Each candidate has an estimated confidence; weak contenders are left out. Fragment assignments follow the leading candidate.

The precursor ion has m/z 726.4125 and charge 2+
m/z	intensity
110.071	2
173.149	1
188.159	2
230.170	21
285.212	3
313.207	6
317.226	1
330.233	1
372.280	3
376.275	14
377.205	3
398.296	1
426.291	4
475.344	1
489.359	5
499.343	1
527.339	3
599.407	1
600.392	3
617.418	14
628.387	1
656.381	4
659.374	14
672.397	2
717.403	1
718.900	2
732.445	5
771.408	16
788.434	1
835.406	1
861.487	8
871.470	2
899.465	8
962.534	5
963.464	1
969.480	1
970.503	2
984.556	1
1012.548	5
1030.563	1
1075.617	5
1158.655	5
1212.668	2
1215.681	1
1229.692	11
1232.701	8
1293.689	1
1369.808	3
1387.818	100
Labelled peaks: 376.275: y1, 489.359: y2, 617.418: y3, 732.445: y4, 861.487: y5, 962.534: y6, 1075.617: y7, 377.205: b1, 835.406: b5, 963.464: b6, 599.407: y3-18, 600.392: y3-17, 426.291: b2-64, 527.339: b3-64, 656.381: b4-64, 771.408: b5-64, 899.465: b6-64, 1012.548: b7-64, 717.403: p-18(2+), 230.170: cleaved tag
Best hit: (+229.16)-M(+15.99)LTEDQIK(+229.16)
Assignment confidence: 0.99
Calculated mass: 1450.8107 Da | Precursor mass error: -0.2 ppm | Cleavages seen: 7 of 7 | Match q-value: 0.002 | Neutral mass: 1450.810 Da

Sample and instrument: Proteolysis was carried out with trypsin. Spectrometer: Orbitrap Fusion Lumos.